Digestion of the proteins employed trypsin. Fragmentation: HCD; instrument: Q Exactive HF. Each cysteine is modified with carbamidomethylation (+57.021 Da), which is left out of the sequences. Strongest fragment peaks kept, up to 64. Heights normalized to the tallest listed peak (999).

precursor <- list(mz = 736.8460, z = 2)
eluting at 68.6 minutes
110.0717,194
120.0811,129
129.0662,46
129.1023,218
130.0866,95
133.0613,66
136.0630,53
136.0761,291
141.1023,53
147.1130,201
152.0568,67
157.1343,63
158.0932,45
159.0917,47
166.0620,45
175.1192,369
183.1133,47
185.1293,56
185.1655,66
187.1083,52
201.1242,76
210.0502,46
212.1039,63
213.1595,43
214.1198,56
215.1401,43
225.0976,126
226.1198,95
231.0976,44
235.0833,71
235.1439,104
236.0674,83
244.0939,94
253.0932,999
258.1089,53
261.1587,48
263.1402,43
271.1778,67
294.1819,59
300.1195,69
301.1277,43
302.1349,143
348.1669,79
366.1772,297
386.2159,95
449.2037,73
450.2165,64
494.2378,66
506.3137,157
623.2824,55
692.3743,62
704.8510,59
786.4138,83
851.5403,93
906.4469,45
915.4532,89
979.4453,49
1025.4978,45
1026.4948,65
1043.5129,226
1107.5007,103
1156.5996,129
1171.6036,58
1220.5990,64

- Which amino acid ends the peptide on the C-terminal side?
  Arginine [R].

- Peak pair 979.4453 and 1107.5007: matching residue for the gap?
  The gap comes to 128.0554. The residue that fits is glutamine (Q), residue mass 128.0586.

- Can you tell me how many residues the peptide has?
  12 residues long.

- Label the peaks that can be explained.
  253.09,b2
175.12,y1
366.18,b3
1043.51,y9-CH4SO
110.07,Imm-H
1156.60,y10-CH4SO
225.10,a2
1107.50,y9
386.22,y3-CH4SO
915.45,y8-CH4SO
786.41,y7-CH4SO
348.17,b3-H2O
235.08,b2-H2O
494.24,b4
450.22,y3
1220.60,y10
623.28,b5
979.45,y8
158.09,y1-NH3

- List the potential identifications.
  {"DHIQETLADQM[Oxidation]R": "near certain, 99%"}

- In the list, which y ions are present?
  y1, y3, y8, y9 and y10.